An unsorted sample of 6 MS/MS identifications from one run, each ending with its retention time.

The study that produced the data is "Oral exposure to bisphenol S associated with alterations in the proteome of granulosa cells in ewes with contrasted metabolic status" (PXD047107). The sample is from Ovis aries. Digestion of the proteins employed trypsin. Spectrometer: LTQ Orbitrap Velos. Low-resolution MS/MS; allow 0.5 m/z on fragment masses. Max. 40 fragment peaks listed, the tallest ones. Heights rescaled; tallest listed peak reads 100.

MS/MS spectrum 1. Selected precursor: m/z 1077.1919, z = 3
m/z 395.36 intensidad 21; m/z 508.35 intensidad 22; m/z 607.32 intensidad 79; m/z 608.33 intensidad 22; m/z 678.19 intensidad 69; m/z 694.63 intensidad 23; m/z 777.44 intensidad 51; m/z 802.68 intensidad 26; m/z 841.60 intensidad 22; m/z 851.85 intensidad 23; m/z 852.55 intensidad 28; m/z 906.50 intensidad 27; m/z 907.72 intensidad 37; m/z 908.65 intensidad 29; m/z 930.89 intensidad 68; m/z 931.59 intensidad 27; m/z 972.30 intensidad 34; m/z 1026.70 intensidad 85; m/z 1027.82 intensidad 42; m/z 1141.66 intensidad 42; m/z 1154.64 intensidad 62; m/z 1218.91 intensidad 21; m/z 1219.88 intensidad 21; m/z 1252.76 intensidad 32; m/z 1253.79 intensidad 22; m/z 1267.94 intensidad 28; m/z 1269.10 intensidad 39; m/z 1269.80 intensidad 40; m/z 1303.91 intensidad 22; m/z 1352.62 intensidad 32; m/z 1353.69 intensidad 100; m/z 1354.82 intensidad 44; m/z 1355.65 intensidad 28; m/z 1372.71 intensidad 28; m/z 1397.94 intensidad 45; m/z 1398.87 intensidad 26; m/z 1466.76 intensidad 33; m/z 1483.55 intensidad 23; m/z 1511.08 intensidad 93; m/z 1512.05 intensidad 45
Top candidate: QQTEHAVEGDC(cam)DIHVLKQDGQFSVLFTK
Estimated confidence: confident
Peak annotations: 1511.08 -> y13 | 1026.70 -> y9 | 607.32 -> y5 | 930.89 -> y16^2 | 777.44 -> b7-NH3 | 1512.05 -> y13 isotope | 1397.94 -> y12 | 1141.66 -> y10 | 1027.82 -> y9 isotope | 1269.80 -> y11 | 972.30 -> b17-H2O^2 | 1466.76 -> b13-NH3 | 1352.62 -> b12-H2O or b24-H2O^2 | 906.50 -> b8-NH3 | 1398.87 -> y12 isotope | 851.85 -> b15-H2O^2 or b15-NH3^2 | 694.63 -> y6 | 1483.55 -> b13 or b26-NH3^2 | 508.35 -> y4 | 608.33 -> y5 isotope | 1303.91 -> y23^2 | 841.60 -> y7 | 395.36 -> y3 | 1218.91 -> y21^2
Recorded at 62.0 min

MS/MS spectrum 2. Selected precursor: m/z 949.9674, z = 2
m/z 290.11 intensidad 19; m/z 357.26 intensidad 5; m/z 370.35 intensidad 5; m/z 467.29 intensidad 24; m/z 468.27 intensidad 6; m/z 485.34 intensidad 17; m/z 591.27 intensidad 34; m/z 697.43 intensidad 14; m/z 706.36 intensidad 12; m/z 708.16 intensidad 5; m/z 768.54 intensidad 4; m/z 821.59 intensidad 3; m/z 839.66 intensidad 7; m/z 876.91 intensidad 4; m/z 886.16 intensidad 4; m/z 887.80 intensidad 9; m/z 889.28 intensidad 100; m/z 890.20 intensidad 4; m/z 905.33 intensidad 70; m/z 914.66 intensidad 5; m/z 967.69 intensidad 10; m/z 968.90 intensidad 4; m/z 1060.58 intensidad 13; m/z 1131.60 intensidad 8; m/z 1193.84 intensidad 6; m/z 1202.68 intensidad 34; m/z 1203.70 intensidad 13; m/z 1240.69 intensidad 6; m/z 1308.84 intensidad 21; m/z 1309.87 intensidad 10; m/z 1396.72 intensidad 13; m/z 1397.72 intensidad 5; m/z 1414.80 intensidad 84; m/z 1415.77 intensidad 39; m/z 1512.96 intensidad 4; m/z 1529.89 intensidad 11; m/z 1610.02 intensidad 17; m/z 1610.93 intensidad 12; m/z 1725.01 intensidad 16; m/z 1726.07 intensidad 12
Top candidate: KIKDPDAAKPEDWDDR
Estimated confidence: confident
Peak annotations: 1414.80 -> y12 | 1415.77 -> y12 isotope | 1202.68 -> y10 | 591.27 -> y4 | 467.29 -> b4-H2O | 1308.84 -> b12 | 290.11 -> y2 | 485.34 -> b4 | 1610.02 -> b14 | 1725.01 -> b15 | 697.43 -> b6 | 1203.70 -> y10 isotope | 1060.58 -> y8 | 1396.72 -> y12-H2O | 1610.93 -> b14 isotope | 706.36 -> y5 | 1726.07 -> b15 isotope | 1529.89 -> y13 | 967.69 -> b9 | 1309.87 -> b12 isotope | 1131.60 -> y9 | 839.66 -> b8 | 1193.84 -> b11 | 708.16 -> y12^2 | 914.66 -> y7-H2O | 370.35 -> b3 | 886.16 -> y15^2 | 768.54 -> b7 | 821.59 -> b8-H2O
Recorded at 22.3 min

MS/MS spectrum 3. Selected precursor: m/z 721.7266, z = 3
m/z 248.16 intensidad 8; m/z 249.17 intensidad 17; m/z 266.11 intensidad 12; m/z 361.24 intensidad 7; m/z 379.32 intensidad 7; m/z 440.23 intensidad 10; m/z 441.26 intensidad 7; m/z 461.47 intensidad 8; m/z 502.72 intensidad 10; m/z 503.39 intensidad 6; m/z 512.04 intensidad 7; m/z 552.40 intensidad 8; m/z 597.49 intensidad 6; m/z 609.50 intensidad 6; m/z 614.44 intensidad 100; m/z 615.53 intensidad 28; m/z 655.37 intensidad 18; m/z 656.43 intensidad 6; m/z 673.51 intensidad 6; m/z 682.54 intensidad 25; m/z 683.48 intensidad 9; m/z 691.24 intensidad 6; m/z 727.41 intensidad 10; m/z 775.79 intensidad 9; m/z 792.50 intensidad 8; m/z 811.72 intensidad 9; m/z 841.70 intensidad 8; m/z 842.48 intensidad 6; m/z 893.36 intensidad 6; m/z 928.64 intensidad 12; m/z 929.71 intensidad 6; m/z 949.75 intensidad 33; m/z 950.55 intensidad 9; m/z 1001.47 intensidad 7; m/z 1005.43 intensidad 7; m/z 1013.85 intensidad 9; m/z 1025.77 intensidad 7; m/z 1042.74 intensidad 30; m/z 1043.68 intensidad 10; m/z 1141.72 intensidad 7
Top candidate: HQLYIHETVNSNIPTKLR
Estimated confidence: confident
Peak annotations: 614.44 -> y5 | 949.75 -> y16^2 | 1042.74 -> y9 | 615.53 -> y5 isotope | 655.37 -> b5 | 249.17 -> b2-NH3 | 266.11 -> b2 | 928.64 -> y8 | 727.41 -> y6 | 1043.68 -> y9 isotope | 1013.85 -> y17^2 | 775.79 -> b13^2 | 811.72 -> y14^2 | 248.16 -> b2-H2O | 552.40 -> b9-H2O^2 | 461.47 -> b7^2 | 792.50 -> b6 | 841.70 -> y7 | 361.24 -> b3-H2O | 1141.72 -> y10 | 379.32 -> b3 | 512.04 -> b8^2 | 929.71 -> y8 isotope | 609.50 -> b10-H2O^2 | 597.49 -> y5-NH3 | 656.43 -> b5 isotope
Recorded at 36.6 min

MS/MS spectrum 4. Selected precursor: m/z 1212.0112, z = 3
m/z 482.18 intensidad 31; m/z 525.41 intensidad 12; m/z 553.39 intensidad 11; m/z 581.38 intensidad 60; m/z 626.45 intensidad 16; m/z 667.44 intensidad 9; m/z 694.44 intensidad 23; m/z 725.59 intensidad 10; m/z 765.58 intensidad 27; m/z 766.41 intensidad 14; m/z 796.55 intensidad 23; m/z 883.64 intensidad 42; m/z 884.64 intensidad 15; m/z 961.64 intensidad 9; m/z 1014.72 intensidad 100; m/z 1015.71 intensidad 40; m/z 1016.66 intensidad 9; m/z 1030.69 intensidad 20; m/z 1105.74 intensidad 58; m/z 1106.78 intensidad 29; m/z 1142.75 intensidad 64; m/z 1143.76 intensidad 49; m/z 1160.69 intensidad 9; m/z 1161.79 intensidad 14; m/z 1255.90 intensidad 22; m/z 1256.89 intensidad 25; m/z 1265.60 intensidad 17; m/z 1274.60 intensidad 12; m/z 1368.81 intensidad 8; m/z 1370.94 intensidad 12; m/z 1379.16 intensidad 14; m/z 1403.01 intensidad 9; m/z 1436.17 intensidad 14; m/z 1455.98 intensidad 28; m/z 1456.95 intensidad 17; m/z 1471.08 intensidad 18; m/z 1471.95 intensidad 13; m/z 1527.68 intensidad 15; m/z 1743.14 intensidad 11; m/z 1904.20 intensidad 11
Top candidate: (pyro)-QLEQVIAINLLPSRDTQYLSLIKMSAVTGPVPR
Estimated confidence: confident
Peak annotations: 1014.72 -> y10 | 1142.75 -> y11 | 581.38 -> b5 | 1105.74 -> b10 | 1143.76 -> y11 isotope | 883.64 -> y9 | 1015.71 -> y10 isotope | 482.18 -> b4 | 1106.78 -> b10 isotope | 1455.98 -> y14 | 765.58 -> b7 | 796.55 -> y8 | 694.44 -> b6 | 1255.90 -> y12 | 1471.08 -> y27^2 | 1265.60 -> y23^2 | 1456.95 -> y14 isotope | 626.45 -> y6 | 1527.68 -> y28^2 | 884.64 -> y9 isotope | 766.41 -> b7 isotope | 1379.16 -> y25^2 | 525.41 -> y5 | 553.39 -> a5 or b10^2 | 725.59 -> y7 | 1403.01 -> b13 | 1368.81 -> y13
Recorded at 94.0 min

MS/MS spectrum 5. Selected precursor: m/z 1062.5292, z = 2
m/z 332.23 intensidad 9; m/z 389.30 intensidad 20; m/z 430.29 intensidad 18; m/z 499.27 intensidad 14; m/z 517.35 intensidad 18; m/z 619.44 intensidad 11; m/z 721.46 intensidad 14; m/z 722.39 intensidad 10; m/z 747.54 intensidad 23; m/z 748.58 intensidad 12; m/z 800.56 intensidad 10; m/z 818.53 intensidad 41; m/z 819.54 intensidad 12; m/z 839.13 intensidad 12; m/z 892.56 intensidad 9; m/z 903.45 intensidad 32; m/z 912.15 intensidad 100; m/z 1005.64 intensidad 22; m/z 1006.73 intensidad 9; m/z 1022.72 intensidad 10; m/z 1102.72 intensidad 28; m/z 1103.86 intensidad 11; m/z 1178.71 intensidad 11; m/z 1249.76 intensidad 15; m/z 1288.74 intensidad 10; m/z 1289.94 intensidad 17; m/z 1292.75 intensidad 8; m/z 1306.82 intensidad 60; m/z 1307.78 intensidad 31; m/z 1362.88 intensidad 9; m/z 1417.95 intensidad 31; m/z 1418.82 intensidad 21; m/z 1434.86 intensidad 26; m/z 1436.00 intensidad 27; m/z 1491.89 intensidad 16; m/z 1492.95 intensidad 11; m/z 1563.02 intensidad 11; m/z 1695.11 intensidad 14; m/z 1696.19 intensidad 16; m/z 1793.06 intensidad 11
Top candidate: WDPYKQGFGNIATNAEGKK
Estimated confidence: confident
Peak annotations: 912.15 -> y17^2 | 1306.82 -> y13 | 818.53 -> y8 or b6 | 1307.78 -> y13 isotope | 1102.72 -> y11 | 1436.00 -> y14 isotope | 1434.86 -> y14 | 747.54 -> y7 | 1005.64 -> b8-NH3 | 1249.76 -> y12 | 748.58 -> y7 isotope | 1793.06 -> b16 | 1103.86 -> y11 isotope | 1563.02 -> y15 | 1022.72 -> b8 | 1288.74 -> b11-H2O or y13-H2O | 800.56 -> y8-H2O or b6-H2O | 1006.73 -> b8-NH3 isotope | 332.23 -> y3
Recorded at 46.8 min

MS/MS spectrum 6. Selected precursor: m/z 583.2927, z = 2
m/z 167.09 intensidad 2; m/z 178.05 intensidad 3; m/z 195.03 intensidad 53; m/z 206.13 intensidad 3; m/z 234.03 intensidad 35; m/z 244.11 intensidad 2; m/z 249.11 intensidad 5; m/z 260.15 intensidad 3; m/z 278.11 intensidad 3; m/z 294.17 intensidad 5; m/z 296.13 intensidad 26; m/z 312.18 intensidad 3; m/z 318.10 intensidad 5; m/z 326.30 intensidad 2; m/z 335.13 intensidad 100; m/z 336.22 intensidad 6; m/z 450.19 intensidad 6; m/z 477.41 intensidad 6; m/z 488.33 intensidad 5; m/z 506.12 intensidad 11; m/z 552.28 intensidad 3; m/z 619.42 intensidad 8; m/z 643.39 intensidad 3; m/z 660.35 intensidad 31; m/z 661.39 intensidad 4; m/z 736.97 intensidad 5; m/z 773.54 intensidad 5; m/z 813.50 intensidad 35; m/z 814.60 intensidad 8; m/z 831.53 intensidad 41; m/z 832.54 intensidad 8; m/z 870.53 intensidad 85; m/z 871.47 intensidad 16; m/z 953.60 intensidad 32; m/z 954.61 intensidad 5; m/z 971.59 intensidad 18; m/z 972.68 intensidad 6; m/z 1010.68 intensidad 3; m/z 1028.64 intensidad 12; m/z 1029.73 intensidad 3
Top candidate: HGTPLPIDC(cam)R
Estimated confidence: confident
Peak annotations: 335.13 -> y2 | 870.53 -> y7 | 195.03 -> b2 | 831.53 -> b8 | 813.50 -> b8-H2O | 660.35 -> y5 | 296.13 -> b3 | 971.59 -> y8 | 871.47 -> y7 isotope | 1028.64 -> y9 | 506.12 -> b5 or y9-H2O^2 | 814.60 -> b8-H2O isotope | 832.54 -> b8 isotope | 972.68 -> y8 isotope | 450.19 -> y3 | 488.33 -> b5-H2O | 318.10 -> y2-NH3 | 773.54 -> y6 | 661.39 -> y5 isotope | 1029.73 -> y9 isotope | 643.39 -> y5-NH3 | 278.11 -> b3-H2O | 1010.68 -> y9-H2O | 167.09 -> a2
Recorded at 26.8 min